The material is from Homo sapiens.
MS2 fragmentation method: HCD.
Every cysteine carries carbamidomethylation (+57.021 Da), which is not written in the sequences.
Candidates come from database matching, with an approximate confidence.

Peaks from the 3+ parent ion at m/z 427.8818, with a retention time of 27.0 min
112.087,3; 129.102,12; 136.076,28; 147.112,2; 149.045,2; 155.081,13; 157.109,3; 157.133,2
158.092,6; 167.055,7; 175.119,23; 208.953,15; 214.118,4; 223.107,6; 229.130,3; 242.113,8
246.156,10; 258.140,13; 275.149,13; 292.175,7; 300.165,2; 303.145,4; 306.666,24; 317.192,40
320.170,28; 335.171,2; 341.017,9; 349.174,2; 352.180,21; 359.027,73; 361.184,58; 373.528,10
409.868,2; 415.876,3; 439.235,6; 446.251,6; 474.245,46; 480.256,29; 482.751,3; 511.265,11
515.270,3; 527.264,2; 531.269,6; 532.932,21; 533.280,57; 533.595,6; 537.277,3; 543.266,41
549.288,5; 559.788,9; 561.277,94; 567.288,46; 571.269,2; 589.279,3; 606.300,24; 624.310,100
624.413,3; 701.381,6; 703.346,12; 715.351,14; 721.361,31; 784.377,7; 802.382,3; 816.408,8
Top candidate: RYPGSPGSYAAR (99%)
Mods: none; Bonds covered: 9 of 11; Protein: Glutaminyl-peptide cyclotransferase (QPCT, Q16769); Residues: 77-88; Taxon: Homo sapiens; Stretches of unproven order: R1-Y2, P3-G4
Peak assignments: imm. R-NH3 at 112.087, imm. Y at 136.076, int PG at 155.081, y1-H2O at 157.109, y1-NH3 at 158.092, y1 at 175.119, y2-NH3 at 229.130, int PGS at 242.113, y2 at 246.156, a2 at 292.175, y3-NH3 at 300.165, b2-NH3 at 303.145, y3 at 317.192, b2 at 320.170, b7-H2O++ at 349.174, y7-H2O++ at 352.180, y7++ at 361.184, a4 at 446.251, b4 at 474.245, y4 at 480.256, a5 at 533.280, b5-H2O at 543.266, b5 at 561.277, y5 at 567.288, y6-H2O at 606.300, y6 at 624.310, y7-H2O at 703.346, b7 at 715.351, y7 at 721.361, b8-H2O at 784.377, b8 at 802.382